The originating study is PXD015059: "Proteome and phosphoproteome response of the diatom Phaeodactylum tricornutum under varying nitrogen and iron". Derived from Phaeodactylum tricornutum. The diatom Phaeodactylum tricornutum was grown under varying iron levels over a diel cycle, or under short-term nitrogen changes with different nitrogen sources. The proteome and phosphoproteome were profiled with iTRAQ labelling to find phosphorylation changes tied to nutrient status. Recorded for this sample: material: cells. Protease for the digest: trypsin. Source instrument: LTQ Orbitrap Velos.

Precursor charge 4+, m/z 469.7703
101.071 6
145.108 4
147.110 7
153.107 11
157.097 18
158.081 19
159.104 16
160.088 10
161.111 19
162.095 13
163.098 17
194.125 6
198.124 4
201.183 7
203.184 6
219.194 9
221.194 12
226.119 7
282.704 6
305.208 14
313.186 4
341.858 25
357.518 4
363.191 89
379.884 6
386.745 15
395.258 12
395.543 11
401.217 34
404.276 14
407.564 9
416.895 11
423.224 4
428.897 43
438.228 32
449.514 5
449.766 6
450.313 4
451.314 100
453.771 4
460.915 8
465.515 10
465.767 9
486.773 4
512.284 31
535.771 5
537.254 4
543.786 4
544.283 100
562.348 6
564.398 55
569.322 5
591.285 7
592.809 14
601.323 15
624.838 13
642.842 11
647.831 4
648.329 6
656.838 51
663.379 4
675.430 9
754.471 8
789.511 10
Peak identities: 451.314 is y1 +K(+304.21) | 564.398 is y2 +L | 282.704 is y2^2 | 789.511 is y4 +PQ | 395.258 is y4^2 | 663.379 is y8^2 | 404.276 is b1 +(+304.21)-V | 486.773 is b5^2 | 544.283 is b6^2 +D | 363.191 is b6^3 | 592.809 is b7^2 +P | 395.543 is b7^3 | 656.838 is b8^2 +Q | 438.228 is b8^3 | 675.430 is y3-NH3 | 386.745 is y4-NH3^2 | 535.771 is b6-NH3^2 | 647.831 is b8-H2O^2 | 648.329 is b8-NH3^2 | 453.771 is prec-CH4SO^4 | 465.515 is prec-NH3^4 | 198.124 is int. PQ-CO | 226.119 is int. PQ | 537.254 is int. HRQD | 101.071 is imm Q | 465.767 is prec-NH3^4 13C
Interpretation: (+304.21)-VM(+15.99)HRQDPQLK(+304.21)
Estimated probability: 99%
Modified residues: an iTRAQ 8-plex tag on the N-terminus, oxidation on M2 and an iTRAQ 8-plex tag on K10
Explained intensity: 56%
Backbone bonds with an ion: 7 of 9
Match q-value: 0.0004
Organism: Phaeodactylum tricornutum
Precursor neutral mass: 1875.052 Da